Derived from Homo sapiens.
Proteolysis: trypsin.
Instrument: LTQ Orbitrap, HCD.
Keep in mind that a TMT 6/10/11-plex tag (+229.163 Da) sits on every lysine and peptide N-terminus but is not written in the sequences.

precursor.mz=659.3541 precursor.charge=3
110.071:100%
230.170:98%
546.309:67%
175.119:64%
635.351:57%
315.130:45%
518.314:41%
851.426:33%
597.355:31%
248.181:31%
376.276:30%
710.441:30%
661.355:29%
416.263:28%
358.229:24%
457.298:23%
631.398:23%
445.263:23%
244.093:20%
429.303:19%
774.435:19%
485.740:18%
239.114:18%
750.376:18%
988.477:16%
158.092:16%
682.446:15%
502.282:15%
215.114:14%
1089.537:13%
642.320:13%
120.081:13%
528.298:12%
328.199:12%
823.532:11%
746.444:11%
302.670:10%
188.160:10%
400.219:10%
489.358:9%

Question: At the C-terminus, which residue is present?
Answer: Arginine, i.e. R.

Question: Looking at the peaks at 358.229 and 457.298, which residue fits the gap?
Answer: gap=99.069; residue=valine (V); residue mass=99.068

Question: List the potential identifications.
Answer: {"QVM[Oxidation]GLITHTDSPYIR": "99%"}

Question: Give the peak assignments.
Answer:
ion	m/z
immonium H	110.071
y1-17	158.092
y1	175.119
intact tag	230.170
internal-TH	239.114
b1	358.229
a2	429.303
b2	457.298
y8-18^2	485.740
b4-64	597.355
y5	635.351
b4	661.355
b5-64	710.441
a5	746.444
y6	750.376
b5	774.435
y7	851.426
y8	988.477
y9	1089.537

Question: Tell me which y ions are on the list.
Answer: y1, y5, y6, y7, y8 and y9.

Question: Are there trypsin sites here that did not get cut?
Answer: There are none.